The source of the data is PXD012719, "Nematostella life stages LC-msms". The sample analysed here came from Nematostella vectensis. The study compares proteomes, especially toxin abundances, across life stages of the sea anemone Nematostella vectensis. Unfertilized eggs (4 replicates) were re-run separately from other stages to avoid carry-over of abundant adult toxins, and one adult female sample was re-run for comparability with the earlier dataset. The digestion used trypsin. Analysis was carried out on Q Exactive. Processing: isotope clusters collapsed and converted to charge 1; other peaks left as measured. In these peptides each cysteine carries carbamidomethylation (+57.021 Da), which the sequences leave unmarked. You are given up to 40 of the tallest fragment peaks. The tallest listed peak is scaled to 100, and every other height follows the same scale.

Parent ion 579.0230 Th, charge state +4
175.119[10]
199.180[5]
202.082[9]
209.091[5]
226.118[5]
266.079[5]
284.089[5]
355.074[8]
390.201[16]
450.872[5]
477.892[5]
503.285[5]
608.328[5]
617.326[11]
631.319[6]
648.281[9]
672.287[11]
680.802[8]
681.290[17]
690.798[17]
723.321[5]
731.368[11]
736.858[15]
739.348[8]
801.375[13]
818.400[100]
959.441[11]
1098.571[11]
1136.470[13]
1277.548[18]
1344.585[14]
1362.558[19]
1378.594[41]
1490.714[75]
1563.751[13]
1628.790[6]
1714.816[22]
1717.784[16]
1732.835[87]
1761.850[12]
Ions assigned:
ion	m/z
y3	390.201
y4	503.285
y5	617.326
y6	731.368
y7	818.400
b11 2+	648.281
y7-NH3	801.375
y13-NH3 2+	723.321
b11-H2O	1277.548
b12-H2O	1378.594
b13-H2O 2+	739.348
Peptide call: ELHDNNKENSNTVSNNINEK
Estimated probability: 0.90
Modifications: none
Molecular formula: C92H149N31O39
Precursor error: +0.0 ppm
Bond coverage: 6 of 19
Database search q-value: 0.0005